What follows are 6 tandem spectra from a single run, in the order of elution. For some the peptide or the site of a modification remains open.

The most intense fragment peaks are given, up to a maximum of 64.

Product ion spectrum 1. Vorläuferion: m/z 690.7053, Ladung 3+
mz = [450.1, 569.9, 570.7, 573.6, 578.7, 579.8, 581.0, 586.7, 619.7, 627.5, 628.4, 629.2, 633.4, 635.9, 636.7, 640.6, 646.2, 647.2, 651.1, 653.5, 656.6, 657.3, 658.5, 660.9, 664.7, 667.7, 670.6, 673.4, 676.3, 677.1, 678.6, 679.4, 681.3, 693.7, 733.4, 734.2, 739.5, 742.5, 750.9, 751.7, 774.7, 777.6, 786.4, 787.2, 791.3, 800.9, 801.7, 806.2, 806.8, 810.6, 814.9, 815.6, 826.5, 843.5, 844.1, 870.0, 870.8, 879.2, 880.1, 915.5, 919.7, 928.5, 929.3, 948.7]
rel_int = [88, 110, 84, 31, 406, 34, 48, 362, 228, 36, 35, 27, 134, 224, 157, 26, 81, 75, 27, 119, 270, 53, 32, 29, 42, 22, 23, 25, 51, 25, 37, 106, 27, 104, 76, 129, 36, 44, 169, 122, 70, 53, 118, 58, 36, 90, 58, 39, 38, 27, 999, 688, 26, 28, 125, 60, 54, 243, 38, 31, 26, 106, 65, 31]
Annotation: 578.7 is y10^2+; 635.9 is y11^2+ +D; 693.7 is y12^2+ +D; 750.9 is y13^2+ +N(deam); 786.4 is y14^2+ +A; 814.9 is y15^2+ +G; 879.2 is y16^2+ +K; 928.5 is y17^2+ +V; 619.7 is y17^3+; 915.5 is b9; 586.7 is b11^2+ or y16^3+
Assignment: ITVKGAN(deam)DDQEAGINIVRR
Estimated confidence: tentative
Other possibilities: ITVKGANDDQEAGIN(deam)IVRR, speculative; ITVKGANDDQ(deam)EAGINIVRR, speculative
The peaks do not settle the modification site.

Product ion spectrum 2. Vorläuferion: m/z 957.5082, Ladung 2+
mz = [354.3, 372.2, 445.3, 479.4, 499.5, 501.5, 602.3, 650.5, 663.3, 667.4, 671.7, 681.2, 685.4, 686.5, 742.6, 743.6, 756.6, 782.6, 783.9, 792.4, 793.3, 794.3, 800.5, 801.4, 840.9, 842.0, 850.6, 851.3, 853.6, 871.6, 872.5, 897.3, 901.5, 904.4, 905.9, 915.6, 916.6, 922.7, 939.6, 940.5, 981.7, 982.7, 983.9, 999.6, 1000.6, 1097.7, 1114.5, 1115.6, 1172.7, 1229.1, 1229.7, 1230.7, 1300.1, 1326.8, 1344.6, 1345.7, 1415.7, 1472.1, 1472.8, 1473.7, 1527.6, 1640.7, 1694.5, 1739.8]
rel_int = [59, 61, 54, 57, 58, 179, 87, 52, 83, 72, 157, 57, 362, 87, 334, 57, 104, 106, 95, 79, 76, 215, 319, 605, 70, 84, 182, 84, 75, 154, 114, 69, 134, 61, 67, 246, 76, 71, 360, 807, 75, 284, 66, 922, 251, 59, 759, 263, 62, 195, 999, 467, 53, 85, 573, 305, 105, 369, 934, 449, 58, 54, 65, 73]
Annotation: 501.5 is y4; 671.7 is y6 +GI; 742.6 is y7 +A; 871.6 is y8 +E; 999.6 is y9 +Q; 1114.5 is y10 +D; 1229.7 is y11 +D; 1344.6 is y12 +N(deam); 1415.7 is y13 +A; 1472.8 is y14 +G; 801.4 is y15^2+ +K; 850.6 is y16^2+ +V; 499.5 is b5; 685.4 is b7 +AN(deam); 800.5 is b8 +D; 915.6 is b9 +D; 1172.7 is b11 +QE; 1527.6 is b15; 1640.7 is b16 +I; 1739.8 is b17 +V; 853.6 is y8-H2O; 981.7 is y9-H2O; 982.7 is y9-NH3; 1097.7 is y10-NH3; 1326.8 is y12-H2O; 667.4 is b7-H2O; 782.6 is b8-H2O; 686.5 is b7 13C; 743.6 is y7 13C; 916.6 is b9 13C; 983.9 is y9-NH3 13C; 1000.6 is y9 13C; 1115.6 is y10 13C; 1230.7 is y11 13C; 1345.7 is y12 13C; 1473.7 is y14 13C
Assignment: ITVKGAN(deam)DDQEAGINIVR
Estimated confidence: firm
Modifications: deamidation on N7
Theoretical neutral mass: 1912.9854 Da

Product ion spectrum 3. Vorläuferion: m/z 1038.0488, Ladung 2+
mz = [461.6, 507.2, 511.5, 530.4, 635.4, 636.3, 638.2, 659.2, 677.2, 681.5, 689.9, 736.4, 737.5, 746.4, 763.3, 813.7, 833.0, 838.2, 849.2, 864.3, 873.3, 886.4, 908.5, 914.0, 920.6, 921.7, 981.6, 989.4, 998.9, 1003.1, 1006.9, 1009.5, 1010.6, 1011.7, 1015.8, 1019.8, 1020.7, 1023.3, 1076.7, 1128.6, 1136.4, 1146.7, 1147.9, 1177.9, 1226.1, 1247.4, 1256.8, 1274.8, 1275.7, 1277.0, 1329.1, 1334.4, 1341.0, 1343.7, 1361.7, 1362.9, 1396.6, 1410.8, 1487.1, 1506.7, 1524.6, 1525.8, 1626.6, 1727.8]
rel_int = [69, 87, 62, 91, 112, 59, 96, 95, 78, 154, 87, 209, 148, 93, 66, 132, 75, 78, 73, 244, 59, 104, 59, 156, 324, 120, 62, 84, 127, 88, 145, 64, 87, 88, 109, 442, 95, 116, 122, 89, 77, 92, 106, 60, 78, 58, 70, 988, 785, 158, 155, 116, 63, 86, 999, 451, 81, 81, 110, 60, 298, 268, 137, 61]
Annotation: 635.4 is y6; 736.4 is y7 +T; 920.6 is y9 +AI; 1019.8 is y10 +V; 1076.7 is y11 +G; 1177.9 is y12 +T; 1274.8 is y13 +P; 638.2 is y13^2+; 1361.7 is y14 +S; 681.5 is y14^2+; 1524.6 is y15 +Y; 763.3 is y15^2+; 813.7 is y16^2+ +T; 864.3 is y17^2+ +T; 1256.8 is y13-H2O; 1343.7 is y14-H2O; 1506.7 is y15-H2O; 981.6 is b9-NH3; 1136.4 is b11-H2O; 636.3 is y6 13C; 921.7 is y9 13C; 1020.7 is y10 13C; 1275.7 is y13 13C; 1362.9 is y14 13C; 1525.8 is y15 13C
Assignment: FTVTTYSPTGVAITSSGTRK via the M+1 peak
Estimated confidence: firm
Modifications: none
Theoretical neutral mass: 2073.0742 Da
Organism: Phaseolus vulgaris

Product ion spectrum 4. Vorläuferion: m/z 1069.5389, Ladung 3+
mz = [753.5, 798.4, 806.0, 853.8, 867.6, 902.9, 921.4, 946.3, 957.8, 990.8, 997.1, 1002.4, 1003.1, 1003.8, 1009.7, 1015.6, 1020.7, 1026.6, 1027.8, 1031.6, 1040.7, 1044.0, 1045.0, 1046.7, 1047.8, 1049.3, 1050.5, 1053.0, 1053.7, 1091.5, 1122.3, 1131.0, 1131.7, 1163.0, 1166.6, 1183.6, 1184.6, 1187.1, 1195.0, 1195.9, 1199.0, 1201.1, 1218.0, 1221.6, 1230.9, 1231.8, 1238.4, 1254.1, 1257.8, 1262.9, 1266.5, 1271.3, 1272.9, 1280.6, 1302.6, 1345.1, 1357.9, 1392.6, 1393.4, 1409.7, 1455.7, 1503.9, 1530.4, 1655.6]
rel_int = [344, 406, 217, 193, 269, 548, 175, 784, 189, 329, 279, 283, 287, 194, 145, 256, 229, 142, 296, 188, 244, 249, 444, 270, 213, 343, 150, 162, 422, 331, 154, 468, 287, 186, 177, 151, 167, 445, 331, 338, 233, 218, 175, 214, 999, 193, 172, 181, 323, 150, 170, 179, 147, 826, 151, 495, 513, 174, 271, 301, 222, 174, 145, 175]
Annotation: 921.4 is y8; 1091.5 is y10 +GL; 867.6 is y16^2+; 902.9 is y17^2+ +A; 946.3 is y18^2+ +S; 1053.7 is y20^2+ +TI; 1131.7 is y22^2+ +VG; 1195.9 is y23^2+ +Q; 1230.9 is y24^2+ +A; 1280.6 is y25^2+ +V; 1345.1 is y26^2+ +E; 1409.7 is y27^2+ +E; 1503.9 is y29^2+ +TS; 1201.1 is b24^2+; 1257.8 is b25^2+ +I; 1357.9 is b27^2+ +AE; 1393.4 is b28^2+ +A; 1026.6 is b10-H2O; 1184.6 is b12-H2O; 1455.7 is b15-H2O; 1003.1 is y19^2+ or y29^3+
Assignment: ISTSEEVAQVGTISAN(deam)GDKQVGLDIAEAM(ox)QK
Estimated confidence: good
Other possibilities: ISTSEEVAQVGTISANGDKQ(deam)VGLDIAEAM(ox)QK, speculative
The peaks do not settle the modification site.
Modifications: deamidation on N16 and oxidation on M29
Theoretical neutral mass: 3205.5660 Da

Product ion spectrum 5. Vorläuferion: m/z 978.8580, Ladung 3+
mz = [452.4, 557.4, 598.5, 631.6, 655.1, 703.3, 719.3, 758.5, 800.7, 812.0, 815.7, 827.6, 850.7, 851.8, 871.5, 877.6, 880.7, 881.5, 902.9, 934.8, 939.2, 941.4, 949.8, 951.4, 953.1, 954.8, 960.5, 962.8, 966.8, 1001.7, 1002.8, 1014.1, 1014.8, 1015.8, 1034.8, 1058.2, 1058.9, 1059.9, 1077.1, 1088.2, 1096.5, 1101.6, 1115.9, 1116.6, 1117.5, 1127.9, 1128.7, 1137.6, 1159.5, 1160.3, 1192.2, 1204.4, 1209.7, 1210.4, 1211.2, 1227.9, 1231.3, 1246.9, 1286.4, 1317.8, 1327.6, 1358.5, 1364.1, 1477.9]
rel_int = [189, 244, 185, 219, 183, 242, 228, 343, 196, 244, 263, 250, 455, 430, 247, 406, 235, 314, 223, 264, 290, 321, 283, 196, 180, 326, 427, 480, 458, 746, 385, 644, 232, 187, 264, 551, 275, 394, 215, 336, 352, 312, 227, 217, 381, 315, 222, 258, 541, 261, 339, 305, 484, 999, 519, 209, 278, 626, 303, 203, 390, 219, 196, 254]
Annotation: 631.6 is y6; 815.7 is y8 +AI; 1014.8 is y10 +AQ; 1127.9 is y11 +L; 1001.7 is y21^2+; 1058.2 is y22^2+ +I; 1115.9 is y23^2+ +D; 1159.5 is y24^2+ +S; 1209.7 is y25^2+ +T; 960.5 is b20^2+; 1358.5 is b28^2+; 598.5 is b6-H2O; 1059.9 is b22^2+ or b11; 1015.8 is y10 13C; 1128.7 is y11 13C
Assignment: EVASKTSDIAGDGTTTATVLAQAIVKEGAK via the M+2 peak
Estimated confidence: tentative
Other possibilities: EVASKTSDIAGDGTTTATVLAQ(deam)AIVKEGAK via the M+1 peak, tentative
The 1 Da shift has two readings: isotope or deamidation.

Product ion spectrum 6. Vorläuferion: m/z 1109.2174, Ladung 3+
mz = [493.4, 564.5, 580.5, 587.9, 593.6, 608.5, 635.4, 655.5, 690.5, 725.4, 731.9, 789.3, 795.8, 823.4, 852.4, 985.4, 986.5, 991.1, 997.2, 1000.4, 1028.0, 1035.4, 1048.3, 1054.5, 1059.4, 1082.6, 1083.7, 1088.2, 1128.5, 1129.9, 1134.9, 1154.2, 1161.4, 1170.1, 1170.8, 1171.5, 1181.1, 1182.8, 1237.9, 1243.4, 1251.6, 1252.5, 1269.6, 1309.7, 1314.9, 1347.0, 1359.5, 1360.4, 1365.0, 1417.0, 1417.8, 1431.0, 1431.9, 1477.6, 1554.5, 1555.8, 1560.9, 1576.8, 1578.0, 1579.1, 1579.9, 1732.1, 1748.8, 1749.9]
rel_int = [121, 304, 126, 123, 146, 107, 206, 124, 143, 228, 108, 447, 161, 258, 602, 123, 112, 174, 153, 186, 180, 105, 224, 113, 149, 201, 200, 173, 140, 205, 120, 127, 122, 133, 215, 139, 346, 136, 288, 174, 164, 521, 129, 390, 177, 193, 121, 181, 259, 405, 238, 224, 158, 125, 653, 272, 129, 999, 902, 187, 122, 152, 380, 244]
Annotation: 852.4 is y8; 1082.6 is y10 +VM; 1309.7 is y12 +KV; 655.5 is y12^2+; 1576.8 is y15 +PGL; 789.3 is y15^2+; 587.9 is y17^3+ +AI; 1134.9 is y21^2+; 1170.1 is y22^2+ +A; 1251.6 is y23^2+ +Y; 1417.0 is y26^2+ +SQD; 493.4 is b5; 823.4 is b8 +SQD; 1128.5 is b11 +YAA; 1477.6 is b13 +WY; 1748.8 is b16 +SAI; 1171.5 is b22^2+; 1554.5 is b29^2+; 997.2 is y19-H2O^2+; 1578.0 is y15 13C; 1749.9 is b16 13C
Assignment: VGAQHSQDYAAWYSAIPGLKVVMPYTASDAK via the M+1 peak
Estimated confidence: firm
Modifications: none
Theoretical neutral mass: 3323.6285 Da

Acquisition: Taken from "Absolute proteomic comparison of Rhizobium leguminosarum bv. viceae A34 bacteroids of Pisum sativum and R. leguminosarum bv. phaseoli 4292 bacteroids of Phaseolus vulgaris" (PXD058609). Bacteroid proteomes of near isogenic Rhizobium leguminosarum strains were compared between pea nodules (bv. viciae A34) and common bean nodules (bv. phaseoli 4292). Absolute protein abundance was measured with a Hi3 spike-in standard, using three biological replicates each run three times. Recorded for this sample: material: root nodule bacteroids. Proteins were subjected to digestion with trypsin. Mass spectrometer: LTQ Orbitrap. Fragmentation method: CID. Fragment masses are of low resolution, good to about 0.5 m/z.